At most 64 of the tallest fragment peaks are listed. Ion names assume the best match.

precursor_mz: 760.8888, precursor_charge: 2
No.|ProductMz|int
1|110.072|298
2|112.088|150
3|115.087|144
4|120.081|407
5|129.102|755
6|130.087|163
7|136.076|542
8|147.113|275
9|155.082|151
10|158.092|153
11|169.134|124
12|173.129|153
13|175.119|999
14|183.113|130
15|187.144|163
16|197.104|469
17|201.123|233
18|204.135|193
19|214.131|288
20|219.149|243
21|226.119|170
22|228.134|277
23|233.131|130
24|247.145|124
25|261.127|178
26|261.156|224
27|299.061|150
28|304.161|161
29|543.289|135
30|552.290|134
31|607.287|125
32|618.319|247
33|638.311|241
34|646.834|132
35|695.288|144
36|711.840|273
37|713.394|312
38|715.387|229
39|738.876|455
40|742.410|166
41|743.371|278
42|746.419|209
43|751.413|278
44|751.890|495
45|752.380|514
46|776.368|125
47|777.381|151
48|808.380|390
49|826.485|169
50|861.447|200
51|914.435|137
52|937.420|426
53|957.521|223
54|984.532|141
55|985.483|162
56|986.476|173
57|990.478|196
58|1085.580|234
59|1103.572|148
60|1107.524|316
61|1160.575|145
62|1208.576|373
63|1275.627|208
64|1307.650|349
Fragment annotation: 175.119: y1, 752.380: precursor-NH3++, 751.890: precursor-H2O++, 197.104: b2-NH3, 937.420: y7, 808.380: y6, 1208.576: y10, 1307.650: y11, 1107.524: y9, 713.394: b7, 214.131: b2, 1085.580: b10, 957.521: b9, 826.485: b8, 158.092: y1-NH3, 112.088: R-NH3 immonium, 695.288: y5, 543.289: b10++
Peptide: GRVTGIELMQC(+57.02)TR 99%
Modified residues: carbamidomethylation on C11; Elemental formula: C61H109N21O20S2; Precursor mass error: +2.1 ppm; Cleavages seen: 9 of 12; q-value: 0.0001; Order not shown by the fragments: G1-R2, G5-I6, C11-T12

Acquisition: The sample originates from Moorella thermoacetica ATCC 39073. The sample: strain: ATCC 39073; material: spores; treatment: sporulation at 55 °C; medium: meat liver agar; extract: total spore protein extract. The protease used was trypsin. The fragmentation method was HCD, and the measurements were made on Exactive Plus.